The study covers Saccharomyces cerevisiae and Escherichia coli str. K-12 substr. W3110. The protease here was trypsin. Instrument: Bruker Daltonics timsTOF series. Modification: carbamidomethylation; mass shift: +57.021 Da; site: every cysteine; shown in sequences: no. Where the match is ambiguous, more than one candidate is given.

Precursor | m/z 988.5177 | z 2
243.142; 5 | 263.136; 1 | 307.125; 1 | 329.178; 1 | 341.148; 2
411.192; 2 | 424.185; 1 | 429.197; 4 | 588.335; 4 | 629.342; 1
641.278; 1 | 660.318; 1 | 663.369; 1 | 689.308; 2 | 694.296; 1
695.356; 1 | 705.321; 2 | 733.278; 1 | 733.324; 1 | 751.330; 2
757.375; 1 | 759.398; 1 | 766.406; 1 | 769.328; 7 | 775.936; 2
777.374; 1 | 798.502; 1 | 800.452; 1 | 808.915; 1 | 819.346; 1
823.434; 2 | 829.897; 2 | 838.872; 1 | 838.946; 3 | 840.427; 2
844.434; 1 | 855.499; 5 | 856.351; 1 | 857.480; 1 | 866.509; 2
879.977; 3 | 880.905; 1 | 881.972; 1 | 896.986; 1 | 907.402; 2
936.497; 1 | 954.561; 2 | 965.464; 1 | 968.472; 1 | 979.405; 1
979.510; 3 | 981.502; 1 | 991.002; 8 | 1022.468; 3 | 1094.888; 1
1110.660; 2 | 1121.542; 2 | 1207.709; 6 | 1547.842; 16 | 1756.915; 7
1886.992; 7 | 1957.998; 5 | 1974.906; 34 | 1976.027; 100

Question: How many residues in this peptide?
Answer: It contains 19 residues.

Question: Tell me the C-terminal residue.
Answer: That is alanine (A).

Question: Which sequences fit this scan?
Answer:
1) EGIEPDQPGVVGPIKQIEA (confidence 99%)

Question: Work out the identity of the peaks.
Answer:
411.192	b4-H2O
429.197	b4
588.335	y5
641.278	b6
751.330	b7-H2O
769.328	b7
838.946	y16²⁺
855.499	y8
954.561	y9
979.510	precursor-H2O²⁺
1022.468	b10
1110.660	y11
1121.542	b11
1207.709	y12
1547.842	y15
1886.992	b18
1976.027	precursor

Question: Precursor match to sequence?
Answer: Referenced to the computed m/z of 988.5204, the error is -2.7 ppm.

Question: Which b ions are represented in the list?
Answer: b4, b6, b7, b10, b11 and b18.

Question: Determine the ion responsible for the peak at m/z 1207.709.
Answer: Ion y12 is the peak at m/z 1207.709: the last 12 residues (PGVVGPIKQIEA), charge 1+.

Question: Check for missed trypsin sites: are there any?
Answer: The enzyme failed to cut after K15, giving a count of 1.